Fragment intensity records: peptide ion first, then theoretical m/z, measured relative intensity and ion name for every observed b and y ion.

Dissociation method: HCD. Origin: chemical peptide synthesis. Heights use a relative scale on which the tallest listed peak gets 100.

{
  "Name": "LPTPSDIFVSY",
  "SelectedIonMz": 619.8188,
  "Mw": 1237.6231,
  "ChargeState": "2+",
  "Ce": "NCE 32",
  "ms2": [[182.081,84,"y1"],[211.144,4,"b2"],[269.113,100,"y2"],[312.192,4,"b3"],[368.182,2,"y3"],[515.250,1,"y4"],[611.304,21,"b6"],[724.388,32,"b7"],[871.456,43,"b8"],[970.524,16,"b9"],[1057.556,2,"b10"]]
}

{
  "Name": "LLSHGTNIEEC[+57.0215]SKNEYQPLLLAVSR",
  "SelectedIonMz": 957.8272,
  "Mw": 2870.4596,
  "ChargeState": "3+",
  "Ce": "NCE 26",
  "ms2": [[175.119,12,"y1"],[227.175,12,"b2"],[432.257,12,"y4"],[451.266,6,"b4"],[658.425,6,"y6"],[765.936,6,"y13(2+)"],[792.378,6,"b14(2+)"],[836.462,12,"b8"],[856.899,25,"b15(2+)"],[868.561,100,"y8"],[889.467,6,"y15(2+)"],[965.505,12,"b9"],[996.620,31,"y9"],[1002.460,44,"b17(2+)"],[1018.510,19,"y17(2+)"],[1094.548,19,"b10"],[1107.528,12,"b19(2+)"],[1132.073,12,"y19(2+)"],[1159.683,19,"y10"],[1211.108,31,"y21(2+)"],[1256.131,6,"b22(2+)"],[1288.726,19,"y11"],[1323.153,6,"y23(2+)"],[1402.769,19,"y12"]]
}

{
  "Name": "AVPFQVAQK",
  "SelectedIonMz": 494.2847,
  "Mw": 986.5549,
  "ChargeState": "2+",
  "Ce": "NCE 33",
  "ms2": [[147.113,10,"y1"],[171.113,11,"b2"],[275.171,4,"y2"],[346.208,9,"y3"],[360.706,1,"y6(2+)"],[409.232,100,"y7(2+)"],[445.277,10,"y4"],[543.293,7,"b5"],[573.336,22,"y5"],[720.404,28,"y6"],[817.457,31,"y7"]]
}